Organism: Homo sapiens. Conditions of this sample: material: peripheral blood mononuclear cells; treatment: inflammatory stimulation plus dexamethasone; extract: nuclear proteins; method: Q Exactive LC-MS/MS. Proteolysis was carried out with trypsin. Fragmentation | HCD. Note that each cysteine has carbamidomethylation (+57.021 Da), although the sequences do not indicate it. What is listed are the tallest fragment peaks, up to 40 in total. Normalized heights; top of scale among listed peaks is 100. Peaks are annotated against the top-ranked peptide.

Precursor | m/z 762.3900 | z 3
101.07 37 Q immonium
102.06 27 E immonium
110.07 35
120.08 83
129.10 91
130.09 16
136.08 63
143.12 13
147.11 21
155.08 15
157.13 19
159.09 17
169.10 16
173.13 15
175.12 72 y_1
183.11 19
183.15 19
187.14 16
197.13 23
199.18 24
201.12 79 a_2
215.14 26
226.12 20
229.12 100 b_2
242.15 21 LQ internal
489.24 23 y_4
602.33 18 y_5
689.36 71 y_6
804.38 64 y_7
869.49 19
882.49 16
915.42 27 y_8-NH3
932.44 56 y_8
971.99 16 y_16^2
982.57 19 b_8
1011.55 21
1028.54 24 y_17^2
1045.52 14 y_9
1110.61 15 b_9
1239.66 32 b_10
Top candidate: VELLERELQELQDSLNAER picked at isotope +1
P(correct): 90%
PTMs: none | Molecular formula: C96H162N28O36 | Explained intensity: 54% | Protein match: Nucleoprotein TPR (TPR, P12270) | Protein positions: 1228-1246 | Species: Homo sapiens | Measured neutral mass: 2284.148 Da (M+1 peak) | Order not fixed by the main ion series: V1-E2, L4-L8, N16-E18